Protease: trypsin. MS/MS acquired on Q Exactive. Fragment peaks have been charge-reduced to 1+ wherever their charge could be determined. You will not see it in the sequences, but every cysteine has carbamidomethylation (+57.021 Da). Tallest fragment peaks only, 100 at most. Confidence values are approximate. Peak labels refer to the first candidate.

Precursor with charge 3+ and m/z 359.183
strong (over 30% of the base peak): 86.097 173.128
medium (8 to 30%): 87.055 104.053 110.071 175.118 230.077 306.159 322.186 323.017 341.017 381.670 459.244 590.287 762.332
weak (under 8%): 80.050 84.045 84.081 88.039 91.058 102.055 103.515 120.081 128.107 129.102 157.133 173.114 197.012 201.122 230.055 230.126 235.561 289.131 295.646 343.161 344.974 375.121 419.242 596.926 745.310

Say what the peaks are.
- 175.118: y1 +R
- 322.186: y2 +F
- 459.244: y3 +H
- 230.126: y3^2
- 590.287: y4 +M
- 295.646: y4^2
- 762.332: y6 +GD
- 381.670: y6^2
- 201.122: b2 +SL
- 745.310: y6-17
- 173.128: a2
- 86.097: immonium L/I
- 88.039: immonium D
- 104.053: immonium M
- 110.071: immonium H
- 120.081: immonium F

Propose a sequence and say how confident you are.
SLLGDMHFR
Probability: 99%
Runners-up: none

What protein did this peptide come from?
FMR1 autosomal homolog 2 (Fxr2, A0A8J8YNR6), residues 266 to 274; number of other genes with the same peptide: 1.

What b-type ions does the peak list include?
b2.

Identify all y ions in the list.
y1, y2, y3, y4 and y6.

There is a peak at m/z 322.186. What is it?
You are looking at y2 at m/z 322.186, which corresponds to the last 2 residues (FR), charge 1+.